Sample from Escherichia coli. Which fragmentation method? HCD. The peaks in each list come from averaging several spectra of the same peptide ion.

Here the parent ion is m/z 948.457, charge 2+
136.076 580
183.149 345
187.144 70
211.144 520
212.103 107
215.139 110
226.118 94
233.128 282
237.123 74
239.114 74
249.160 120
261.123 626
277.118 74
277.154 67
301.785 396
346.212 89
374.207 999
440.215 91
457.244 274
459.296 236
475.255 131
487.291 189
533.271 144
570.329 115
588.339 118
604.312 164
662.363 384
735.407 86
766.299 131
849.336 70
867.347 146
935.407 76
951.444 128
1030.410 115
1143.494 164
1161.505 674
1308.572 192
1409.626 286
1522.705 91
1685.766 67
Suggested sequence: LPYITFPEGSEEHTYL (90%)
Modified residues: none | Formula: C89H126N18O28 | Theoretical neutral mass: 1894.8989 Da | Explained intensity: 73% | Cleavages seen: 7 of 15 | Source protein: Pyruvate dehydrogenase E1 component (aceE, P0AFG8) | Residues: 437-452 | Order not shown by the fragments: L1-P2, P7-E8, G9-E12, H13-L16
Annotation: 136.076 imm(Y), 183.149 a2+, 187.144 int. IT-CO, 211.144 b2+, 215.139 int. IT, 233.128 int. PY-CO, 239.114 int. HT, 261.123 int. PY, 277.154 y2-H2O+, 346.212 a3+, 374.207 b3+, 459.296 a4+, 475.255 int. PYIT, 487.291 b4+, 533.271 y4+, 570.329 b5-H2O+, 588.339 b5+, 735.407 b6+, 935.407 y8+, 1143.494 y10-H2O+, 1161.505 y10+, 1308.572 y11+, 1409.626 y12+, 1522.705 y13+, 1685.766 y14+